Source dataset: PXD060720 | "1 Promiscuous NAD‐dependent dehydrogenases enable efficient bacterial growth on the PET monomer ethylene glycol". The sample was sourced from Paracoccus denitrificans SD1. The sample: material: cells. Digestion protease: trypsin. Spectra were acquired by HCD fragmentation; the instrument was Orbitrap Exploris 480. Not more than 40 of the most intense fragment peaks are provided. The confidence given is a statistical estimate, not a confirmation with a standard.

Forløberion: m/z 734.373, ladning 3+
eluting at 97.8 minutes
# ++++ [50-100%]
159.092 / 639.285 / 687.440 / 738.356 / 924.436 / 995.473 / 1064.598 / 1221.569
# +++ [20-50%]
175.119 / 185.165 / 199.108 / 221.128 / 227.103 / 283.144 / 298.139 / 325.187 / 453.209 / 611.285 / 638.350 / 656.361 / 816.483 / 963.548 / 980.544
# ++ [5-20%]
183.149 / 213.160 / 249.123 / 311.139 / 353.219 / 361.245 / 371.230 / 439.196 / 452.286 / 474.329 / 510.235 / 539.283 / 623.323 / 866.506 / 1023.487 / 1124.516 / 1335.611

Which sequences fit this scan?
VLGTVGEPINPEAWVWYDR
Probability: 99%

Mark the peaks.
y1 (175.12), y3 (453.21), y4 (639.29), y5 (738.36), y6 (924.44), y7 (995.47), y8 (1124.52), y9 (1221.57), y9^2 (611.29), y10 (1335.61), b2 (213.16), b4 (371.23), b7 (656.36), b9 (866.51), b10 (980.54), y4-18^2 (311.14), b4-18 (353.22), b5-18 (452.29), b7-18 (638.35), a2 (185.17), EP-28 internal (199.11), EP internal (227.10), PEA internal (298.14), PIN internal (325.19), immonium W (159.09)
Looks chimeric with: YFQALSAANGITFEGGVLTIK (3+, m/z 734.06): y3 (361.25), b3 (439.20), y4 (474.33), b4 (510.24), b5 (623.32), y7 (687.44), y8 (816.48), y9 (963.55), b10 (1023.49), y10 (1064.60)